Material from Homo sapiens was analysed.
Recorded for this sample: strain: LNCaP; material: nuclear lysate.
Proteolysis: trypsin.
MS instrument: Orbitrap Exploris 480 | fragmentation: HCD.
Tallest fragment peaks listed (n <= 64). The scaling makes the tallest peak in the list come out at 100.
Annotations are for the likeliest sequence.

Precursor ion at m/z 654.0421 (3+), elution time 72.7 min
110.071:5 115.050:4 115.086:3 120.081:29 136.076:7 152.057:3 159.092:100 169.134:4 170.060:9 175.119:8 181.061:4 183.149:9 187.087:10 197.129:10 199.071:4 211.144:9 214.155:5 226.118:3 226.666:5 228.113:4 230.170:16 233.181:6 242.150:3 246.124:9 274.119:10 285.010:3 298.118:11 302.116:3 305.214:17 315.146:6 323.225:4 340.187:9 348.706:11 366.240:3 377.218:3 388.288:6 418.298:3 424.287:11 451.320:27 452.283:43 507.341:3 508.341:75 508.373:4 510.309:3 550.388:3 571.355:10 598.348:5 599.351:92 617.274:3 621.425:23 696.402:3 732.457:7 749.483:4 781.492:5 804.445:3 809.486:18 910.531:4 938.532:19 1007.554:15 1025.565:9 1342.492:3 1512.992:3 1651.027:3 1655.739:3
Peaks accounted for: 451.320 is y1+ +K[TMTpro], 508.341 is y2+ +G, 621.425 is y3+ +I, 749.483 is y4+ +Q, 452.283 is b1+ +[TMTpro]-F, 599.351 is b2+ +F, 696.402 is b3+ +P, 809.486 is b4+ +L, 938.532 is b5+ +E, 1025.565 is b6+ +S, 732.457 is y4-NH3+, 1007.554 is b6-H2O+, 424.287 is a1+, 571.355 is a2+, 781.492 is a4+, 910.531 is a5+, 183.149 is int PL-CO, 211.144 is int PL, 214.155 is int QI-CO, 242.150 is int QI, 246.124 is int SW-CO, 274.119 is int SW, 315.146 is int WQ, 340.187 is int PLE, 120.081 is Imm-F, 159.092 is Imm-W, 305.214 is cleaved tag
Candidates:
1. [TMTpro]-FFPLESWQIGK[TMTpro] - 0.99
Modified residues: a TMTpro tag on the N-terminus and a TMTpro tag on K11
Formula: C83[13C]14H144N16[15N]4O22
Theoretical neutral mass: 1959.1115 Da
Error: -3.6 ppm
Bond coverage: 10 of 10
Taxon: Homo sapiens
Order taken from the database: none